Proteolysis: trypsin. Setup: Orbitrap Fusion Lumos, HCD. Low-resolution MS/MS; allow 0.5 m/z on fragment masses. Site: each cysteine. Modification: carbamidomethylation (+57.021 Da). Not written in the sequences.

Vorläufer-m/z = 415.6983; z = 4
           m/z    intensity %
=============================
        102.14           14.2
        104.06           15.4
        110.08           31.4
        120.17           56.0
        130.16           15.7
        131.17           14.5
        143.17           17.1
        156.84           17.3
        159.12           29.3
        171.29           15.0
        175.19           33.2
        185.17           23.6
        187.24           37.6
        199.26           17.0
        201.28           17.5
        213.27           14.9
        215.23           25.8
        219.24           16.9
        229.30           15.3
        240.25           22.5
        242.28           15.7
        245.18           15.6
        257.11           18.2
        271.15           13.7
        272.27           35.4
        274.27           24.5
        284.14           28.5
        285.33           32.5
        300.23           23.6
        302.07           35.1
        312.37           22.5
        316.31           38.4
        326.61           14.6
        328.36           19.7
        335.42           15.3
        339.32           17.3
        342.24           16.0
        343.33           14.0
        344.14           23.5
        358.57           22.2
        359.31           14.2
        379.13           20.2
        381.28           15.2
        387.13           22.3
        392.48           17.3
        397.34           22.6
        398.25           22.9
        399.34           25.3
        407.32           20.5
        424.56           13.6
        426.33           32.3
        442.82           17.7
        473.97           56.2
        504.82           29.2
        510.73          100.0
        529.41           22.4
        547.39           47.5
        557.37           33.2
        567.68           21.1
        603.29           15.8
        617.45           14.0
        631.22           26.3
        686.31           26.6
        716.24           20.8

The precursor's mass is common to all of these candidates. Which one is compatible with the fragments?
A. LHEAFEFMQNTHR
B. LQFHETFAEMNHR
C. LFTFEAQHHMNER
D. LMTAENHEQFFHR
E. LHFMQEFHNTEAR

Answer: B

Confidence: confident
Assigned peaks:
- y11+++, 473.97
- F immonium, 120.17
- y1, 175.19
- y4, 557.37
- y3, 426.33
- H immonium, 110.08
- y5, 686.31
- y2, 312.37
- b5++, 328.36
- b2, 242.28
- M immonium, 104.06